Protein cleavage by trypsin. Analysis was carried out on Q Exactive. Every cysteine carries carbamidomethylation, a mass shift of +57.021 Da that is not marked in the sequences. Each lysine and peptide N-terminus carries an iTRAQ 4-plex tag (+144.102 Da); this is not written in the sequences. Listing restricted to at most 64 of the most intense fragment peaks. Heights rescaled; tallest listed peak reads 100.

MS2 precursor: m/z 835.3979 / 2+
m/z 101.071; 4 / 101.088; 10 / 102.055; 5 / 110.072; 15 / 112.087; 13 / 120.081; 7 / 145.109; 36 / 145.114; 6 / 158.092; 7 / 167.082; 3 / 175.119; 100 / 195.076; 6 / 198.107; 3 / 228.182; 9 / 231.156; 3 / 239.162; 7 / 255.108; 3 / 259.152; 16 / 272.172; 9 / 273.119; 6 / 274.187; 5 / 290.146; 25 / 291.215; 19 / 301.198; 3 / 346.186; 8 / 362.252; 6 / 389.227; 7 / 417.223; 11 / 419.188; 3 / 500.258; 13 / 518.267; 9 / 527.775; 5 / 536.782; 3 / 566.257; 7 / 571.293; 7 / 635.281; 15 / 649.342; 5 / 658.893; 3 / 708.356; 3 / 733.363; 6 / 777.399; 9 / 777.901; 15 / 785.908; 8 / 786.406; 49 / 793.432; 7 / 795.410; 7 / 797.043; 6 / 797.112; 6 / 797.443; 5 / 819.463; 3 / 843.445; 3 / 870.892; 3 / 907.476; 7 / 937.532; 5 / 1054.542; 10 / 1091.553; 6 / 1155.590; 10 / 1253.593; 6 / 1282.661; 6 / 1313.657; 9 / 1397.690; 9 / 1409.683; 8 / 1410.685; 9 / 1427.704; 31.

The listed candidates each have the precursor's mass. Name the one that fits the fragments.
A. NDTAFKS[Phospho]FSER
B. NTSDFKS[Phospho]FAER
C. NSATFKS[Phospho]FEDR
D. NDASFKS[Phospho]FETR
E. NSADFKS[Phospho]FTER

C (NSATFKS[Phospho]FEDR). The b and y ions that match come to 2 for A, 2 for B, 9 for C, 2 for D and 5 for E.

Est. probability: 0.99
Annotated peaks: 102.055: immonium E | 112.087: immonium R-NH3 | 120.081: immonium F | 145.109: tag ion | 158.092: y(1)-NH3 | 175.119: y(1) | 231.156: a(1) | 259.152: b(1) | 273.119: y(2)-NH3 | 290.146: y(2) | 346.186: b(2) | 389.227: a(3) | 417.223: b(3) | 419.188: y(3) | 500.258: b(4)-H2O | 518.267: b(4) | 527.775: y(7)-H3PO4 2+ | 566.257: y(4) | 635.281: y(5)-H3PO4 | 786.406: p-H3PO4 2+ | 907.476: y(6)-H3PO4 | 937.532: b(6) | 1054.542: y(7)-H3PO4 | 1155.590: y(8)-H3PO4 | 1282.661: b(9)-H3PO4 | 1313.657: y(10)-H3PO4 | 1397.690: b(10)-H3PO4